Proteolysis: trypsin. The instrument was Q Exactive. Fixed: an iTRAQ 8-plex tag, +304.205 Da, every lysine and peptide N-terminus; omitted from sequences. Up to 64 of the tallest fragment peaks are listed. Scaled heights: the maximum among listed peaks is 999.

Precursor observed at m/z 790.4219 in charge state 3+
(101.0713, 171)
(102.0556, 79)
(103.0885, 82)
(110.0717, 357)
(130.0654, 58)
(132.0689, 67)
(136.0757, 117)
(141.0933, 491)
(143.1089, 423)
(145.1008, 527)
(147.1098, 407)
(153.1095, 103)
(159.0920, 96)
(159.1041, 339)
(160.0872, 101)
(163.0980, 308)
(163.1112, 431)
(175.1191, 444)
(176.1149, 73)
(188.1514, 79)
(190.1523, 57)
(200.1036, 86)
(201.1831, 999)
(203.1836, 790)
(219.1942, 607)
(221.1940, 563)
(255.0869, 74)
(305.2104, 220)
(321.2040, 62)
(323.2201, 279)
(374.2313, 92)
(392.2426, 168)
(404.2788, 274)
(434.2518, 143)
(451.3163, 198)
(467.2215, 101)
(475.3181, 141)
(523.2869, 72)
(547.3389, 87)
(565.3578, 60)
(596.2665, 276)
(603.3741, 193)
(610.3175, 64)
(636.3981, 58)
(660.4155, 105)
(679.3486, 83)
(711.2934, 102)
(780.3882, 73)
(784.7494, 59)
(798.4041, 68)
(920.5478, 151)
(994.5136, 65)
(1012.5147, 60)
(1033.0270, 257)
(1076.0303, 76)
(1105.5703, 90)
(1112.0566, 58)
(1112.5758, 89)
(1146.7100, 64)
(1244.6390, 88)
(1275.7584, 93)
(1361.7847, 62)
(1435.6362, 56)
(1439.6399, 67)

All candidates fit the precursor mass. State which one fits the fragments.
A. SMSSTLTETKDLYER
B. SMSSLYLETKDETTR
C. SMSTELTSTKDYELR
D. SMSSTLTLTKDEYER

Result: D, SMSSTLTLTKDEYER.

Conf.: firm, 99%
Assigned peaks: imm(E) 102.0556, imm(Y) 136.0757, y1 175.1191, tag ion 305.2104, b1 392.2426, y3 467.2215, b2 523.2869, y4 596.2665, b3 610.3175, b4-18 679.3486, y5 711.2934, b5-18 780.3882, parent-17^3 784.7494, b5 798.4041, b7-18 994.5136, b7 1012.5147, y7 1244.6390